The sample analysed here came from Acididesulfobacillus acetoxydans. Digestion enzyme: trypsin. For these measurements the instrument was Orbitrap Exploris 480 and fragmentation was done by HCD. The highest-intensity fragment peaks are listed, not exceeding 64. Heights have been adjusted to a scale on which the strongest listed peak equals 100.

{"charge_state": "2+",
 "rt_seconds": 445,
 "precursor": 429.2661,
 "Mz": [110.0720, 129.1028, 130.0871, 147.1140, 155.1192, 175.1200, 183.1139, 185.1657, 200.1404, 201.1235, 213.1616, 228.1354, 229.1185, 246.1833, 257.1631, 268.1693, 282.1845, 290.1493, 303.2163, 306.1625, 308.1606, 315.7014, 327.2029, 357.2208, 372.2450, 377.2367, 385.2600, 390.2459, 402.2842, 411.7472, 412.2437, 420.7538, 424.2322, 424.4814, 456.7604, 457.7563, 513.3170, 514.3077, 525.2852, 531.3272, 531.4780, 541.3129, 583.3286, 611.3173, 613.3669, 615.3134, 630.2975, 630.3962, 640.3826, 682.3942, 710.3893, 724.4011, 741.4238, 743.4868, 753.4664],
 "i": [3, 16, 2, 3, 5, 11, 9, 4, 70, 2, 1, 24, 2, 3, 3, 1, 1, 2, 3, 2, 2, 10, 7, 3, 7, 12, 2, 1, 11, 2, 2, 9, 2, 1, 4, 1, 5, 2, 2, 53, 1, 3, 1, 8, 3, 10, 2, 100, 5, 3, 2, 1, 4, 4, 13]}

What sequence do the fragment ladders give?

Neutral mass 856.518 Da (precursor m/z 429.2661, 2+).

The y ions, taken from the C-terminus, build up from water plus a proton (19.018):
y1 175.1200: +156.1022 = R
y2 303.2163: +128.0963 = K
y3 402.2842: +99.0679 = V
y4 531.3272: +129.0430 = E
y5 630.3962: +99.0690 = V
y6 743.4868: +113.0906 = L/I
Remaining mass between the last y ion and MH+: 114.04 = N

Reading from the N-terminal end, the b series starts at a proton (1.007):
b2 228.1354: +227.1281 = a gap (could be A + R, or L/I + N, or Q + V, in either order)
b3 327.2029: +99.0675 = V

Match: NLVEVKR, calculated mass 856.513 Da. Caveat: nothing in these steps tells L from I.

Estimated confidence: 0.99
Assignments:
630.3962	y5
200.1404	a2
531.3272	y4
228.1354	b2
402.2842	y3
175.1200	y1
315.7014	y5²⁺
420.7538	prec-NH3²⁺
372.2450	y6²⁺
327.2029	b3
513.3170	y4-H2O
743.4868	y6
185.1657	int(LV-CO)
303.2163	y2
613.3669	y5-NH3
257.1631	y4-H2O²⁺
201.1235	int(VE-CO)
229.1185	int(VE)
385.2600	y3-NH3
213.1616	int(LV)